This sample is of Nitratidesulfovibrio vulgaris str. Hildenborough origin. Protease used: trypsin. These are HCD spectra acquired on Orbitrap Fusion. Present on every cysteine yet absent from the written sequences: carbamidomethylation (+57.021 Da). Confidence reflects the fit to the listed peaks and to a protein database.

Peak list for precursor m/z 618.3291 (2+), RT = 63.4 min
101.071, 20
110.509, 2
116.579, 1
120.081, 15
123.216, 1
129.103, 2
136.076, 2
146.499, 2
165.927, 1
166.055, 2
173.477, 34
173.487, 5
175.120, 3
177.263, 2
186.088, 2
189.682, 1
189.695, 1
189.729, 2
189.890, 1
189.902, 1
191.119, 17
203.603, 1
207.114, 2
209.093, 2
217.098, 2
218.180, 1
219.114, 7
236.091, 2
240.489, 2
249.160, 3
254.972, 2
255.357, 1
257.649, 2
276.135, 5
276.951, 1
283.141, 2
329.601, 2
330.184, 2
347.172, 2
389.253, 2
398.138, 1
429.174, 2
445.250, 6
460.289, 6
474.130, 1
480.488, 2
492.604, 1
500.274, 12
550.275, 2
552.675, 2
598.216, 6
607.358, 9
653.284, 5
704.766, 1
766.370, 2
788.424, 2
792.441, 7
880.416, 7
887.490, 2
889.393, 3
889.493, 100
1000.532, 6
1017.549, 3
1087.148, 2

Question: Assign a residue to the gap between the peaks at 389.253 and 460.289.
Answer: Delta = 71.036; match: alanine (A) (residue mass 71.037).

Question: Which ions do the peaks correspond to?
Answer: 101.071 imm(Q), 120.081 imm(F), 175.120 y1, 186.088 int(GQ), 191.119 a2, 219.114 b2, 276.135 int(FQ), 283.141 int(QPG), 347.172 b3, 389.253 y3, 445.250 y8++, 460.289 y4, 500.274 y9-H2O++, 607.358 y5, 792.441 y7, 889.493 y8, 1000.532 y9-NH3, 1017.549 y9

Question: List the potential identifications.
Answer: AFQPGQFATLR (prob. 99%)

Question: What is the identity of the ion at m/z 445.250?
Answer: That peak, m/z 445.250, is y8++: the last 8 residues (PGQFATLR), charge 2+.

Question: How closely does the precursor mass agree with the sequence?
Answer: Error -1.8 ppm vs. calculated m/z 618.3302.